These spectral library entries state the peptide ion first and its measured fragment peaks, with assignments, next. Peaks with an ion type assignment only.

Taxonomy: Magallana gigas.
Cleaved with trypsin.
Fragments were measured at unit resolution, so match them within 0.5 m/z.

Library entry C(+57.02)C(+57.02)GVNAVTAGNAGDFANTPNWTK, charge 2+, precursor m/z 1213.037
477.26/10 b(4); 645.32/66 y(5); 646.23/26 y(5) iso1; 744.28/12 b(7)-NH3; 746.19/34 y(6); 761.32/20 b(7); 844.45/11 b(8)-H2O; 845.38/12 b(8)-NH3; 860.37/18 y(7); 861.51/8 y(7) iso1
915.34/14 b(9)-H2O; 916.34/19 b(9)-NH3; 931.47/27 y(8); 932.51/8 y(8) iso1; 933.44/27 b(9); 1078.45/24 y(9); 1079.52/12 y(9) iso1; 1157.41/15 b(12)-H2O; 1158.53/25 b(12)-NH3; 1175.45/18 b(12)
1193.57/9 y(10); 1250.49/25 y(11); 1321.56/25 y(12); 1322.61/20 y(12) iso1; 1347.45/9 b(14); 1348.62/8 b(14) iso1; 1435.64/12 y(13); 1476.60/8 b(15)-H2O; 1477.65/14 b(15)-NH3; 1492.65/100 y(14)
1493.68/56 y(14) iso1; 1546.62/8 y(15)-NH3; 1563.75/43 y(15); 1564.70/28 y(15) iso1; 1647.71/9 y(16)-NH3; 1664.75/88 y(16); 1665.79/84 y(16) iso1; 1679.70/15 b(17); 1746.76/14 y(17)-NH3; 1762.70/9 b(18)-H2O
1763.79/49 y(17); 1764.79/34 y(17) iso1; 1780.70/30 b(18); 1781.72/28 b(18) iso1
Assignment confidence: confident

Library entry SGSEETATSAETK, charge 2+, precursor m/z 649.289
248.21/5 y(2); 377.24/3 y(3); 448.24/8 y(4); 449.28/2 y(4) iso1; 472.18/7 b(5)-H2O; 490.06/5 b(5); 535.21/15 y(5); 536.23/3 y(5) iso1; 568.35/13 y(11)-H2O^2; 573.15/7 b(6)-H2O
574.15/2 b(6)-H2O iso1; 577.38/7 y(11)^2; 591.12/4 b(6); 636.29/22 y(6); 637.38/9 y(6) iso1; 640.36/100 p-H2O^2; 707.33/20 y(7); 708.34/6 y(7) iso1; 745.34/6 b(8)-H2O; 763.30/5 b(8)
808.41/23 y(8); 809.39/8 y(8) iso1; 832.38/2 b(9)-H2O; 850.35/2 b(9); 903.31/3 b(10)-H2O; 937.42/18 y(9); 938.39/5 y(9) iso1; 1032.32/2 b(11)-H2O; 1050.37/5 b(11); 1066.48/4 y(10)
1151.48/3 b(12)
Assignment confidence: confident

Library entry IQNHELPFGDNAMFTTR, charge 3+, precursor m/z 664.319
377.32/17 y(3); 417.08/9 b(7)^2; 490.37/9 b(8)^2; 524.30/56 y(4); 525.29/14 y(4) iso1; 576.52/14 b(10)^2; 622.32/8 b(5); 629.01/44 y(11)^2; 633.58/28 b(11)^2; 655.43/100 y(5)
656.39/29 y(5) iso1; 726.47/31 y(6); 727.48/7 y(6) iso1; 734.63/38 b(13)^2; 735.43/41 b(6); 736.38/12 b(6) iso1; 808.11/21 b(14)^2; 840.52/7 y(7); 849.68/7 b(15)-H2O^2; 979.57/6 b(8)
1012.39/8 y(9)
Assignment confidence: confident

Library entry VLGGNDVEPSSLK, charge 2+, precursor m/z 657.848
213.14/8 b(2); 531.31/78 y(5); 532.33/18 y(5) iso1; 539.28/17 b(6)-NH3; 551.87/29 y(11)^2; 556.30/11 b(6); 608.47/39 y(12)^2; 638.38/15 b(7)-NH3; 648.57/92 p-H2O^2; 759.45/25 y(7)
760.52/10 y(7) iso1; 767.40/24 b(8)-NH3; 784.40/25 b(8); 785.48/11 b(8) iso1; 874.54/16 y(8); 988.45/8 y(9); 1102.53/100 y(11); 1103.52/45 y(11) iso1
Assignment confidence: confident